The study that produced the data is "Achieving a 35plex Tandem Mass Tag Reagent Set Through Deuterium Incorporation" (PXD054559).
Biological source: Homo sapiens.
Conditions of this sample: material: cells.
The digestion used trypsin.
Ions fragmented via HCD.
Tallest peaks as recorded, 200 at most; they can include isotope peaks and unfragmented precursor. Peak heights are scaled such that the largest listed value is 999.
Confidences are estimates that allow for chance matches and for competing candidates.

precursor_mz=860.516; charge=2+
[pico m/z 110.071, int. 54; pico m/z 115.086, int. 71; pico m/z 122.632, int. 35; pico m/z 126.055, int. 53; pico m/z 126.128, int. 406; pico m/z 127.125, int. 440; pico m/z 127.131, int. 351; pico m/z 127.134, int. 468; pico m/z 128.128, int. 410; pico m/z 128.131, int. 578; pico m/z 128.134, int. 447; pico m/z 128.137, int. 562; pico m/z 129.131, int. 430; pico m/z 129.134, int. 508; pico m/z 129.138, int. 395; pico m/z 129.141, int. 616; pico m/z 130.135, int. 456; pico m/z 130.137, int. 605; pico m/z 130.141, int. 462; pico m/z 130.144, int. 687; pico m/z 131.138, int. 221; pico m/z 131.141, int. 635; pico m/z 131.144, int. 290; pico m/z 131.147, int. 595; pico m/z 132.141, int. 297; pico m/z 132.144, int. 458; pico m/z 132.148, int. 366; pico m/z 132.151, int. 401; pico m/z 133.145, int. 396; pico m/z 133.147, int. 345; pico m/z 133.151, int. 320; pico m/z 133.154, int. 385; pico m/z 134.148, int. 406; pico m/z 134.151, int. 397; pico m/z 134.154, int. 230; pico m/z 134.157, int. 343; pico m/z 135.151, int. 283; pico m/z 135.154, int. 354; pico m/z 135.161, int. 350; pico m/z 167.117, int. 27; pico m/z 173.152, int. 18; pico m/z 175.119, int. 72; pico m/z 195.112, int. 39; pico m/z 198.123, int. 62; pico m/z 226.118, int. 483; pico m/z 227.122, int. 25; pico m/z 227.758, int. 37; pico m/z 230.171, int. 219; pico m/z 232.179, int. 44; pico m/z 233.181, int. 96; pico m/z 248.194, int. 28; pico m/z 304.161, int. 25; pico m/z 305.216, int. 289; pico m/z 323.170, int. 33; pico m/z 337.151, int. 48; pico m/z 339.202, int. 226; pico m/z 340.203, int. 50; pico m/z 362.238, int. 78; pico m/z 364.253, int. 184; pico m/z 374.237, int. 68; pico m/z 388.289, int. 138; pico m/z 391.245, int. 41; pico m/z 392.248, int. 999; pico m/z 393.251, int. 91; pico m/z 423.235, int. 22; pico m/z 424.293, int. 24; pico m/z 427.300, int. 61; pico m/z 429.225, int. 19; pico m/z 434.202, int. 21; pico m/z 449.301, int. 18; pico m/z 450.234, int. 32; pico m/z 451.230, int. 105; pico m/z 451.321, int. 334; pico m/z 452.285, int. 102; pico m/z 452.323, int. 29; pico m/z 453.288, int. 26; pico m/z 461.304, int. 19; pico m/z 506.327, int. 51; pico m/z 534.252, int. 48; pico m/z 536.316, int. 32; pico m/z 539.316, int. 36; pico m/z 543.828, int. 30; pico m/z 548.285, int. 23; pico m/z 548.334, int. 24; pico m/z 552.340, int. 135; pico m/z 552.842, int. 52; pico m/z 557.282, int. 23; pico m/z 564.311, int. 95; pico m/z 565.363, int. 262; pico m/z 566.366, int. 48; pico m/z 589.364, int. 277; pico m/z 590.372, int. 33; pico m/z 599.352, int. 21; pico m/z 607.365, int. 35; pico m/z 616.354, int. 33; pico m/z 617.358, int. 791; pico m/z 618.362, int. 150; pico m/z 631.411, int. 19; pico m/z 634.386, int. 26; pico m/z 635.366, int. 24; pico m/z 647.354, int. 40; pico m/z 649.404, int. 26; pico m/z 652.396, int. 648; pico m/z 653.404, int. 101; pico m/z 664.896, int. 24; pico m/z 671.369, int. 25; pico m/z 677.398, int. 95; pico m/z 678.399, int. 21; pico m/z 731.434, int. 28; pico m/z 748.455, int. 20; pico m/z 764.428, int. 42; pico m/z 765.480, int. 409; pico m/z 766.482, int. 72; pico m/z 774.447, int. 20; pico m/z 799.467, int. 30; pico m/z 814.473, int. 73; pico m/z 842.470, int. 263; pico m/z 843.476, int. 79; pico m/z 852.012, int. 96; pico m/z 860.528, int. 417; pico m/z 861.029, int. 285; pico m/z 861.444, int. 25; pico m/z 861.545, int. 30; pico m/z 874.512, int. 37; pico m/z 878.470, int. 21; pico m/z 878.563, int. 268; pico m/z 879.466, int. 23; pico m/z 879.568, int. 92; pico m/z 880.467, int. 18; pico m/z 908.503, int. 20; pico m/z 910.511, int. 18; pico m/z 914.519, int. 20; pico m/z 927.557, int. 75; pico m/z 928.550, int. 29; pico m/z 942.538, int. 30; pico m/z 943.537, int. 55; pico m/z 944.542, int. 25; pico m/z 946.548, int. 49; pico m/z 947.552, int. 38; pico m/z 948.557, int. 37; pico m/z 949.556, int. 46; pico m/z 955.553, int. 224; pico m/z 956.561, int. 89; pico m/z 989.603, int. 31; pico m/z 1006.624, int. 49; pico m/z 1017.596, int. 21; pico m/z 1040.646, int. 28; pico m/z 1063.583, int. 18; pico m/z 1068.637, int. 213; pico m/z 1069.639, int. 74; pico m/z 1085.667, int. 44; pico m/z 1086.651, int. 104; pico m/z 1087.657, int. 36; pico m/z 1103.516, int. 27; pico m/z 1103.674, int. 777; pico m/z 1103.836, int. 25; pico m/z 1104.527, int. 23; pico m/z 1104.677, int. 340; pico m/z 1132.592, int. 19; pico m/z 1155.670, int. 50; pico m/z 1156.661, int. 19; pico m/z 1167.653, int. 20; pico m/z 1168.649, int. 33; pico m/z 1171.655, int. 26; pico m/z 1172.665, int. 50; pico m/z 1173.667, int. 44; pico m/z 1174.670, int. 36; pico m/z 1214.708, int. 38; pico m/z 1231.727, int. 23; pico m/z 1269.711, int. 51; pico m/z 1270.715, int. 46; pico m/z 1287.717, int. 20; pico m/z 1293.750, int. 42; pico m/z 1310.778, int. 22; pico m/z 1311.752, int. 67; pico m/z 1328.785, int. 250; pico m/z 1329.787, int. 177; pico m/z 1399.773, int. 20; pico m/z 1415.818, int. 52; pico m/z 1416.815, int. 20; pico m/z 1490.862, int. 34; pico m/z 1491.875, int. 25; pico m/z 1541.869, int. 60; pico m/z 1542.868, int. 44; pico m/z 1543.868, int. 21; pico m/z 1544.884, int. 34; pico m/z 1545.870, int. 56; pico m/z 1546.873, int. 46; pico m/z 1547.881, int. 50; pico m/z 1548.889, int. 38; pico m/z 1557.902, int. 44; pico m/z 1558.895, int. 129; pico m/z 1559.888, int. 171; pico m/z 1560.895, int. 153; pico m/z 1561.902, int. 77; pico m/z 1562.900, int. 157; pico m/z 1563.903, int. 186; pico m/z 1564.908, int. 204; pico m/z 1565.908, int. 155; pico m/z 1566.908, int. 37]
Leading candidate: [TMTpro]-SPQPQLLSNK[TMTpro]
Est. probability: 99%
Alternative assignments: none in contention
Modified residues: a TMTpro tag on the N-terminus and a TMTpro tag on K10; Matched intensity: 82%; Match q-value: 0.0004; Protein match: Leucine--tRNA ligase, mitochondrial (LARS2, Q15031); Residues: 711-720; Organism: Homo sapiens; Residues the ladder does not order: none
Interpreted peaks: 451.321 (y1) | 565.363 (y2) | 652.396 (y3) | 765.480 (y4) | 878.563 (y5) | 1006.624 (y6) | 1103.674 (y7) | 552.340 (y7²⁺) | 1231.727 (y8) | 1328.785 (y9) | 664.896 (y9²⁺) | 392.248 (b1) | 617.358 (b3) | 842.470 (b5) | 955.553 (b6) | 1068.637 (b7) | 1155.670 (b8) | 1269.711 (b9) | 548.334 (y2-NH3) | 634.386 (y3-H2O) | 635.366 (y3-NH3) | 748.455 (y4-NH3) | 989.603 (y6-NH3) | 1085.667 (y7-H2O) | 1086.651 (y7-NH3) | 543.828 (y7-NH3²⁺) | 1214.708 (y8-NH3) | 607.365 (y8-H2O²⁺) | 1310.778 (y9-H2O) | 1311.752 (y9-NH3) | 599.352 (b3-H2O) | 364.253 (a1) | 461.304 (a2) | 589.364 (a3) | 814.473 (a5) | 927.557 (a6) | 1040.646 (a7) | 198.123 (int(PQ-CO)) | 226.118 (int(PQ)) | 323.170 (int(PQP)) | 339.202 (int(PQL)) | 451.230 (int(PQPQ)) | 452.285 (int(PQLL)) | 539.316 (int(PQLLS)) | 564.311 (int(PQPQL)) | 677.398 (int(PQPQLL)) | 305.216 (intact tag) | 126.128 (reporter) | 127.125 (reporter) | 127.131 (reporter) | 127.134 (reporter) | 128.128 (reporter) | 128.131 (reporter) | 128.134 (reporter) | 128.137 (reporter) | 129.131 (reporter) | 129.134 (reporter) | 129.138 (reporter) | 129.141 (reporter) | 130.135 (reporter) | 130.137 (reporter) | 130.141 (reporter) | 130.144 (reporter) | 131.138 (reporter) | 131.141 (reporter) | 131.144 (reporter) | 131.147 (reporter) | 132.141 (reporter) | 132.144 (reporter) | 132.148 (reporter) | 132.151 (reporter) | 133.145 (reporter) | 133.147 (reporter) | 133.151 (reporter) | 133.154 (reporter) | 134.148 (reporter) | 134.151 (reporter) | 134.154 (reporter) | 134.157 (reporter) | 135.151 (reporter) | 135.154 (reporter) | 135.161 (reporter) | 227.122 (int(PQ) isotope) | 340.203 (int(PQL) isotope) | 393.251 (b1 isotope) | 452.323 (y1 isotope) | 453.288 (int(PQLL) isotope) | 552.842 (y7²⁺ isotope) | 566.366 (y2 isotope) | 590.372 (a3 isotope) | 618.362 (b3 isotope) | 653.404 (y3 isotope) | 678.399 (int(PQPQLL) isotope) | 766.482 (y4 isotope) | 843.476 (b5 isotope) | 879.568 (y5 isotope) | 956.561 (b6 isotope) | 1069.639 (b7 isotope) | 1087.657 (y7-NH3 isotope) | 1104.677 (y7 isotope) | 1270.715 (b9 isotope) | 1329.787 (y9 isotope)